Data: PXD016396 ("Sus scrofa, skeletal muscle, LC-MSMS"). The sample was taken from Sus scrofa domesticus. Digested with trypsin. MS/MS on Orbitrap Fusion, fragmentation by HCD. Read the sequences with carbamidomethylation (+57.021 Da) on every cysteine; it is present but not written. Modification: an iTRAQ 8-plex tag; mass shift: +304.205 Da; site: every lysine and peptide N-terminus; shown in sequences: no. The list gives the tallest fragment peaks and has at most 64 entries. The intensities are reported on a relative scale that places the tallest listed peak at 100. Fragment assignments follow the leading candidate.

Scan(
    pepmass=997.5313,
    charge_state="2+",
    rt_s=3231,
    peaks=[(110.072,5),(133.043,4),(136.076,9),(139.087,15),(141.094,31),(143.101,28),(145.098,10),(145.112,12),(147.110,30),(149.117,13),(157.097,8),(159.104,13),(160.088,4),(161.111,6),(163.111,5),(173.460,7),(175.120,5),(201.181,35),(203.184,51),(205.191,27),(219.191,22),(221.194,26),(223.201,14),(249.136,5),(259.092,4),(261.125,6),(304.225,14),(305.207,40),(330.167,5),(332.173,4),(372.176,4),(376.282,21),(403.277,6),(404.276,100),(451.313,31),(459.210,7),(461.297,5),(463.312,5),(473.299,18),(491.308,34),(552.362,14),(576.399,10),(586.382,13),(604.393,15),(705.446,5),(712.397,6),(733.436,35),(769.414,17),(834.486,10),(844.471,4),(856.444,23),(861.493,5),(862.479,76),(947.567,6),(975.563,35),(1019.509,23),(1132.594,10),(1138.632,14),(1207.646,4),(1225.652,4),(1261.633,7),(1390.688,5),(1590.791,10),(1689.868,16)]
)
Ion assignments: y1 at 451.313 | y2 at 552.362 | y3 at 712.397 | y4 at 769.414 | y5 at 856.444 | y6 at 1019.509 | y7 at 1132.594 | y8 at 1261.633 | y9 at 1390.688 | y11 at 1590.791 | b1 at 404.276 | b2 at 491.308 | b3 at 604.393 | b4 at 733.436 | b5 at 862.479 | b6 at 975.563 | b7 at 1138.632 | b8 at 1225.652 | b2-H2O at 473.299 | b3-H2O at 586.382 | b5-H2O at 844.471 | b8-H2O at 1207.646 | a1 at 376.282 | a2 at 463.312 | a3 at 576.399 | a4 at 705.446 | a5 at 834.486 | a6 at 947.567 | int(EE) at 259.092 | int(SLE) at 330.167 | int(LEE) at 372.176 | int(SLEE) at 459.210 | imm(C(cam)) at 133.043 | imm(Y) at 136.076
Best hit: VSLEEIYSGCTK
Estimated confidence: very strong
Explained intensity: 56%
Cleavages seen: 11 of 11
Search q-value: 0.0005
Neutral mass: 1993.048 Da
Residues whose order the peaks leave open: none